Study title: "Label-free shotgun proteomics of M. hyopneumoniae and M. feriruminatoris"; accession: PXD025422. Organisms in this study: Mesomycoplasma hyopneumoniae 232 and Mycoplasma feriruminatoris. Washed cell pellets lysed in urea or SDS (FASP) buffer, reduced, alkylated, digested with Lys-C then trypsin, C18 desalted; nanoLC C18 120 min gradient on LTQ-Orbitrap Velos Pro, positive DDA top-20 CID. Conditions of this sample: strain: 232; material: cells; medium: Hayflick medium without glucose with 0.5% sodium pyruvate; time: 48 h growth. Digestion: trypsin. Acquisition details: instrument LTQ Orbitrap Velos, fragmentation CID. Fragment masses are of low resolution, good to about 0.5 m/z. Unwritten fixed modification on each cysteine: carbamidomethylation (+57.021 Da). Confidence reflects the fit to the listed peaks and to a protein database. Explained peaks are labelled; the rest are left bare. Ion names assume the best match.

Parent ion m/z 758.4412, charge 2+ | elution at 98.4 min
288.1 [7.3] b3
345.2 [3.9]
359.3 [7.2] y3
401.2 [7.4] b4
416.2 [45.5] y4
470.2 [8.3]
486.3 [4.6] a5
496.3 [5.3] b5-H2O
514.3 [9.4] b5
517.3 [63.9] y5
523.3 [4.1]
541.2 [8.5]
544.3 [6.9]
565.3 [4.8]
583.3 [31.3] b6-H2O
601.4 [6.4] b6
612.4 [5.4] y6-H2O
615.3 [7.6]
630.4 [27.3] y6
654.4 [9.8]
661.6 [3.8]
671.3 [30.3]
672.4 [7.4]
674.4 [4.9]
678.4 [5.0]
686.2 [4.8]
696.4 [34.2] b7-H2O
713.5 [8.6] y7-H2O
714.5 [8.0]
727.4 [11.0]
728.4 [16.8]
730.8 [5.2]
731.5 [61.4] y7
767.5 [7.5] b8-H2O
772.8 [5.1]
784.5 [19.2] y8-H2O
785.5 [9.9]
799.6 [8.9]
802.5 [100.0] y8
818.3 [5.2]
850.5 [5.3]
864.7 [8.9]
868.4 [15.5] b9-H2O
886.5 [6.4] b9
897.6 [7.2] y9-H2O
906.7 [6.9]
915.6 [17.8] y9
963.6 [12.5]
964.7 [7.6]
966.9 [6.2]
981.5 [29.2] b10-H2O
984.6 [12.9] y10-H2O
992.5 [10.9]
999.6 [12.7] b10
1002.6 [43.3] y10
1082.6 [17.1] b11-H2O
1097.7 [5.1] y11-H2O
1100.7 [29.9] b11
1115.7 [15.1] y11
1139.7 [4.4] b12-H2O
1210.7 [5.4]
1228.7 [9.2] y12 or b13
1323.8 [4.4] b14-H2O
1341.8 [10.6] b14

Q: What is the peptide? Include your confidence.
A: ASEIISIATLTGAIR
Estimated confidence: 99%

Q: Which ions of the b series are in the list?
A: b3, b4, b5, b6, b9, b10, b11 and b14.

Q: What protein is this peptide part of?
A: Probable cytosol aminopeptidase (pepA, Q600J3, Mesomycoplasma hyopneumoniae), residues 333 to 347.

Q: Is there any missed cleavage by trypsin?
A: None were missed.